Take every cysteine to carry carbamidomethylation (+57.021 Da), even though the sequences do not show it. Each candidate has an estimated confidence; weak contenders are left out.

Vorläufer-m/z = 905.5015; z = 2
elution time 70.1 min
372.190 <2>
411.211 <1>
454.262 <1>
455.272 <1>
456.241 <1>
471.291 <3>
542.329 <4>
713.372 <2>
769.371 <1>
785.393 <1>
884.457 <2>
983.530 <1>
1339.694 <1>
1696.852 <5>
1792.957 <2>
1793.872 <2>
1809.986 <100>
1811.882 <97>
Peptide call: KAGDWGGIVVLGDAPINK
How sure: 0.90
Also possible: none
Theoretical neutral mass: 1808.9785 Da
Error: +5.5 ppm
Share of listed intensity explained: 51%
Bond coverage: 6 of 17
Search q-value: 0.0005
Marked peaks:
| m/z | ion |
|---|---|
| 372.19 | b4 |
| 454.26 | y4-NH3 |
| 471.29 | y4 |
| 542.33 | y5 |
| 785.39 | b8 |
| 884.46 | b9 |
| 983.53 | b10 |
| 1339.69 | b14 |
| 1809.99 | p |

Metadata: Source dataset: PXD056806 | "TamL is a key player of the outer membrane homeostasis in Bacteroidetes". This sample is of Flavobacterium johnsoniae origin. Experimental condition: medium: CYE medium. Peptides were produced with trypsin as the protease. MS instrument: timsTOF Pro.